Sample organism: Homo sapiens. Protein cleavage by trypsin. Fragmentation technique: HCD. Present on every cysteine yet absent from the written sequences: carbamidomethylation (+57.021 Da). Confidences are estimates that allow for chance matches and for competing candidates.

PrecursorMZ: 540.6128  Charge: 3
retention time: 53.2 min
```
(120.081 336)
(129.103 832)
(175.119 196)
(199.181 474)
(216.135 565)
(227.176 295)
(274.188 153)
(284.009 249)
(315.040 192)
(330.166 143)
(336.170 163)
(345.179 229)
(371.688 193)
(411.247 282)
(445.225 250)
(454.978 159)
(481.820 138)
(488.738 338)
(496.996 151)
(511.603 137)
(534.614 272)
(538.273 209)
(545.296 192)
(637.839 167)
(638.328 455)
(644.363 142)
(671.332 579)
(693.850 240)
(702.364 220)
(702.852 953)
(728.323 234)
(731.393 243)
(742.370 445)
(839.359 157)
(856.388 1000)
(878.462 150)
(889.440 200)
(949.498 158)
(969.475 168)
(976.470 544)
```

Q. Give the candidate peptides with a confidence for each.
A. SKESLVSFAMQ[Deamidated]HVR - 99%

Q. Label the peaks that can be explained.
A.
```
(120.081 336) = imm F
(129.103 832) = ?
(175.119 196) = y1
(199.181 474) = ?
(216.135 565) = b2
(227.176 295) = ?
(274.188 153) = y2
(284.009 249) = ?
(315.040 192) = ?
(330.166 143) = int ESL
(336.170 163) = y5++
(345.179 229) = b3
(371.688 193) = y6++
(411.247 282) = y3
(445.225 250) = y7++
(454.978 159) = ?
(481.820 138) = ?
(488.738 338) = y8++
(496.996 151) = ?
(511.603 137) = y13+++
(534.614 272) = parent-H2O+++
(538.273 209) = y9++
(545.296 192) = b5
(637.839 167) = ?
(638.328 455) = y11++
(644.363 142) = b6
(671.332 579) = y5
(693.850 240) = y12-H2O++
(702.364 220) = ?
(702.852 953) = y12++
(728.323 234) = ?
(731.393 243) = b7
(742.370 445) = y6
(839.359 157) = ?
(856.388 1000) = ?
(878.462 150) = b8
(889.440 200) = y7
(949.498 158) = b9
(969.475 168) = ?
(976.470 544) = y8
```